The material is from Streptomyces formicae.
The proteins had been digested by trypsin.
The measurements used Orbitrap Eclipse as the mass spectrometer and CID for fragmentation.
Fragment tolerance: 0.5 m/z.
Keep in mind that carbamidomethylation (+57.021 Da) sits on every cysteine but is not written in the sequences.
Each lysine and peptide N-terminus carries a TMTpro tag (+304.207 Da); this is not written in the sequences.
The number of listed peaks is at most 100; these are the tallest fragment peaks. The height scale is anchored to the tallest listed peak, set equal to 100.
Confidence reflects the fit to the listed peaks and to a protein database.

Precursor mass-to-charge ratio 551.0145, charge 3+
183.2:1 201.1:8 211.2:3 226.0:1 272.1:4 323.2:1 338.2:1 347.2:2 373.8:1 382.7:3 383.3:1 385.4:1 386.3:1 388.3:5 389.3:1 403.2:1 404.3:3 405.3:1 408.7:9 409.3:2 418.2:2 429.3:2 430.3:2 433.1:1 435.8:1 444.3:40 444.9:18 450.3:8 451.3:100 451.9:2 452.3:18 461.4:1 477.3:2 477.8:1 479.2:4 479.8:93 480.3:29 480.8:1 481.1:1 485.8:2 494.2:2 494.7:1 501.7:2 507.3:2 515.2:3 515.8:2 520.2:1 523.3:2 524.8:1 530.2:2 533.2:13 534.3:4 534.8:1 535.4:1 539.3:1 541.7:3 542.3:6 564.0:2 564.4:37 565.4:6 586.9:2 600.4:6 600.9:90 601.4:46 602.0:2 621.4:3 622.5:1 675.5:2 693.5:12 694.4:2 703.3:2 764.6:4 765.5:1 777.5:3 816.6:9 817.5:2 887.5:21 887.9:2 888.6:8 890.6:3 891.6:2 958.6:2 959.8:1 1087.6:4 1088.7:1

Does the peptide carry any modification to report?
No modifications to list.

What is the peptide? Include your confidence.
GLLDLAAELK (secure)

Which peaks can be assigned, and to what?
y1 at 451.3 | y2 at 564.4 | y3 at 693.5 | y3++ at 347.2 | y4 at 764.6 | y4++ at 382.7 | y5++ at 418.2 | b4 at 703.3 | b5 at 816.6 | b5++ at 408.7 | b6 at 887.5 | b6++ at 444.3 | b7++ at 479.8 | b8 at 1087.6 | b9++ at 600.9 | y7-H2O++ at 523.3 | y2 13C at 565.4 | y3 13C at 694.4 | y4 13C at 765.5 | b8 13C at 1088.7